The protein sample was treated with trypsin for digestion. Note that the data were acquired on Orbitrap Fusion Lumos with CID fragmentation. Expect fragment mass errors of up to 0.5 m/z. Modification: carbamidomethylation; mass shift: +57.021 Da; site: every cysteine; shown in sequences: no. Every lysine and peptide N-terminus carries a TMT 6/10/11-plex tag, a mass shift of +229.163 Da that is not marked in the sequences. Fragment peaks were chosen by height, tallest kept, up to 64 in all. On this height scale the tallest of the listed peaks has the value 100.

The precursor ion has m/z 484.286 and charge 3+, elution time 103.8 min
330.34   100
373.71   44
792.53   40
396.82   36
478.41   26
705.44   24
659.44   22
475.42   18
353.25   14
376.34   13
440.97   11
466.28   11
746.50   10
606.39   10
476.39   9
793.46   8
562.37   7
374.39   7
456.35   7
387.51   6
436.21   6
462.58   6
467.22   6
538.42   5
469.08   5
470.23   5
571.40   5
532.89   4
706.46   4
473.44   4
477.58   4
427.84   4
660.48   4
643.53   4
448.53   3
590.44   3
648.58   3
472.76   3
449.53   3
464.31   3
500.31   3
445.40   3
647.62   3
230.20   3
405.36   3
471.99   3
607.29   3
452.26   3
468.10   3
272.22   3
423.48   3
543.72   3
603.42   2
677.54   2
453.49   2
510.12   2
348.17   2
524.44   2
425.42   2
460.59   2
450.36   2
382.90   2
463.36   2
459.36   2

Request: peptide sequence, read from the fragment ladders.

The neutral mass of the precursor (m/z 484.286, 3+) is 1449.836 Da.

We read the y series from the C-terminus, starting from water plus a proton (19.018):
y1 376.34: +357.32 = K(+229.16)
y2 562.37: +186.03 = W
y3 659.44: +97.07 = P
y4 746.50: +87.06 = S
Going from the last y ion to the whole peptide (MH+): 704.34 = an unassigned stretch

b series (read from the N-terminus; start 1.007, a proton):
b2 459.36: +458.35 = a mass that would fit D + N, or Q + T, after taking off the terminal +229.16
b3 606.39: +147.03 = F
b4 705.44: +99.05 = V
b5 792.53: +87.09 = S
From the end of the b ladder to the whole peptide (MH+, less water): 640.30 = an unassigned stretch

Sequence with mass gaps: <458.35>FVSPWK.

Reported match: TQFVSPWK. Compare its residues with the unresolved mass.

Gap 458.35 -> [+229.1629]-TQ (458.269)
Peptide mass: 1449.839 Da (calculated).

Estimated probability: 99%
Peak annotations: y1 376.34; y2 562.37; y3 659.44; y3²⁺ 330.34; y4 746.50; y4²⁺ 373.71; b2 459.36; b3 606.39; b4 705.44; b4²⁺ 353.25; b5 792.53; b5²⁺ 396.82; prec-H2O³⁺ 478.41; b3 isotope 607.29; y3 isotope 660.48; b4 isotope 706.46; b5 isotope 793.46